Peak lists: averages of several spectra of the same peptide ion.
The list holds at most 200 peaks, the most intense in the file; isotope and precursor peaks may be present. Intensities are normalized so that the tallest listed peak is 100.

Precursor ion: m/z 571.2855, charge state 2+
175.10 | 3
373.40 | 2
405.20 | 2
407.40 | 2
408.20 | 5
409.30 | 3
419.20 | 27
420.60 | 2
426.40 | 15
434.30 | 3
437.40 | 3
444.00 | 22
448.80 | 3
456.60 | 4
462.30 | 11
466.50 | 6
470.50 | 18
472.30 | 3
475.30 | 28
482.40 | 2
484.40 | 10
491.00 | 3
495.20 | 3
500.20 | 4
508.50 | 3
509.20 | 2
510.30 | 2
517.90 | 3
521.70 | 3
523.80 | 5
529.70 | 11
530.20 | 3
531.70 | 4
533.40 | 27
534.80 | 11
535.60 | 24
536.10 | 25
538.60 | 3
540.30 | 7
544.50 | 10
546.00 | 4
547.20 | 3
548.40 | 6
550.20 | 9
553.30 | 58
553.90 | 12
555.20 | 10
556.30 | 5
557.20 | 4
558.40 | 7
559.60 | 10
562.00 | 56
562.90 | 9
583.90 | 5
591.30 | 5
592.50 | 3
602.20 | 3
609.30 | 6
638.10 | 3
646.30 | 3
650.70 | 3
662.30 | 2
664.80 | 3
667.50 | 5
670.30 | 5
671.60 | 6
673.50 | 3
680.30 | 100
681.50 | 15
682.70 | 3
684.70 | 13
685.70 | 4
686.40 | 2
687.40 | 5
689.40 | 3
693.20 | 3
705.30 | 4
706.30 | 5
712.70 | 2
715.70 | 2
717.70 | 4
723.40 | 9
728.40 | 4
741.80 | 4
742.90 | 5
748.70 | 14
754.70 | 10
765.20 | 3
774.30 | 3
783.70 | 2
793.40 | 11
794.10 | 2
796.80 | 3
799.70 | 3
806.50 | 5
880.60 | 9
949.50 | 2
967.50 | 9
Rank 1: SSSSIFNPFR (99%)
Mods: none | Formula: C51H76N14O16 | Calculated monoisotopic mass: 1140.5564 Da | Protein match: GTPase-activating protein gyp7 (gyp7, Q9UUH7) | Position in protein: 250-259 | Organism: Schizosaccharomyces pombe
Assigned peaks: 419.20 = y3+, 462.30 = b5+, 484.40 = y8++, 533.40 = y4+, 562.00 = prec-H2O++, 591.30 = b6-H2O+, 609.30 = b6+, 680.30 = y5+, 705.30 = b7-H2O+, 706.30 = b7-NH3+, 723.40 = b7+, 793.40 = y6+, 880.60 = y7+, 967.50 = y8+ or b9+

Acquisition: Sampled organism(s): Schizosaccharomyces pombe. The fragmentation method was CID. Fragments were measured at unit resolution, so match them within 0.5 m/z.